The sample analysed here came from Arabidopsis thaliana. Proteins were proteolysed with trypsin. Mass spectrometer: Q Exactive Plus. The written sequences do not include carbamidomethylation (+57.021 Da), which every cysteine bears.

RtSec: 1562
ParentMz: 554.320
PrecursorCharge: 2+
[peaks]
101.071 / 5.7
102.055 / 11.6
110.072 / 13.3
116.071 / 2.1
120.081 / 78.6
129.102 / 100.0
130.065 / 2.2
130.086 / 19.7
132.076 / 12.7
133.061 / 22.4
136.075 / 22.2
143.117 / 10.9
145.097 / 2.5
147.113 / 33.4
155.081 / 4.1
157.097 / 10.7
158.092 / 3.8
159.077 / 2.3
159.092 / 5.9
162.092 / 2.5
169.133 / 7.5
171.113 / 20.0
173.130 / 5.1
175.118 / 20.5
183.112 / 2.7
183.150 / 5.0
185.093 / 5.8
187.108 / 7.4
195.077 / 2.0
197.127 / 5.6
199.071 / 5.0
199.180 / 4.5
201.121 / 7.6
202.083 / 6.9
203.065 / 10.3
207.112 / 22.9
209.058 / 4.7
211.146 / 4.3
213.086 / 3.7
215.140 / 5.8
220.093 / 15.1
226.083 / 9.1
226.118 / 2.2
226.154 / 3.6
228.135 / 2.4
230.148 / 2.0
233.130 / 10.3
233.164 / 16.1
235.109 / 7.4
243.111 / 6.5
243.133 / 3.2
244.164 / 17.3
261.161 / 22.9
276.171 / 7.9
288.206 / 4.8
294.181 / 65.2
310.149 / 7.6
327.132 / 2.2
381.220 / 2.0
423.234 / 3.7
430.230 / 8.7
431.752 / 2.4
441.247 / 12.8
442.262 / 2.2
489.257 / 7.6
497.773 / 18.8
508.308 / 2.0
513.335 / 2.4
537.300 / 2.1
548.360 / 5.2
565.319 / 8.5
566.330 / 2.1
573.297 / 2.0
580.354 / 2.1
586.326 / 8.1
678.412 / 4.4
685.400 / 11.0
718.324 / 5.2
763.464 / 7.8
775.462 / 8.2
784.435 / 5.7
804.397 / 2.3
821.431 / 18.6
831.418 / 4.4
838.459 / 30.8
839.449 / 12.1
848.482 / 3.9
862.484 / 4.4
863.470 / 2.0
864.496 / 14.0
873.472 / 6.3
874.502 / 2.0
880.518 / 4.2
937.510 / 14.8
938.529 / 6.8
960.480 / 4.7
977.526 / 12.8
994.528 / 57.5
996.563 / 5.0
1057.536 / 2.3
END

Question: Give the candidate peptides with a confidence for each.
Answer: IGVH[+15.9949]VRPLSN - 90%

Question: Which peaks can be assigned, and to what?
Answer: 133.06 is y1 | 220.09 is y2 | 430.23 is y4 | 586.33 is y5 | 685.40 is y6 | 838.46 is y7 | 937.51 is y8 | 994.53 is y9 | 497.77 is y9 2+ | 171.11 is b2 | 423.23 is b4 | 678.41 is b6 | 775.46 is b7 | 202.08 is y2-H2O | 203.07 is y2-NH3 | 821.43 is y7-NH3 | 977.53 is y9-NH3 | 489.26 is y9-NH3 2+ | 143.12 is a2 | 310.15 is internal-GVH[+15.9949] | 110.07 is H immonium